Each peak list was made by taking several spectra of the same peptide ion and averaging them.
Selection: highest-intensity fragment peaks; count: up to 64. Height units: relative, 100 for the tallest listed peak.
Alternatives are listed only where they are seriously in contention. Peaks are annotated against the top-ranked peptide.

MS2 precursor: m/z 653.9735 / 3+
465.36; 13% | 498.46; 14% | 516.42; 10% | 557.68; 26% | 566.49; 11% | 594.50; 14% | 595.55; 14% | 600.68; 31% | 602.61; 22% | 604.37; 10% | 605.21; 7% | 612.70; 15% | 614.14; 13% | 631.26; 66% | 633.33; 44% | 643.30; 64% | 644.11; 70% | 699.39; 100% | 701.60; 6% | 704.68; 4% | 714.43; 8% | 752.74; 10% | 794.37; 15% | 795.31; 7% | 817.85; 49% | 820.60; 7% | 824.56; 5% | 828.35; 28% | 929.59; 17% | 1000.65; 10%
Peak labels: 465.36 (b1 or y8^2) | 516.42 (b7^2) | 602.61 (y5) | 631.26 (b9^2) | 699.39 (y6) | 714.43 (a4) | 817.85 (b12^2) | 828.35 (y7) | 929.59 (y8)
Suggested sequence: [iTRAQ8plex]-C[Carbamidomethyl]YGGDSSTEPYIVAH
Confidence in the match: 0.90
Modifications: an iTRAQ 8-plex tag on the N-terminus and carbamidomethylation on C1 | Chemical formula: C78[13C]7H126N21[15N]O29S | Monoisotopic mass: 1958.8987 Da

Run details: The sample analysed here came from Arabidopsis thaliana. The data were collected using CID fragmentation. Low-resolution MS/MS; allow 0.5 m/z on fragment masses.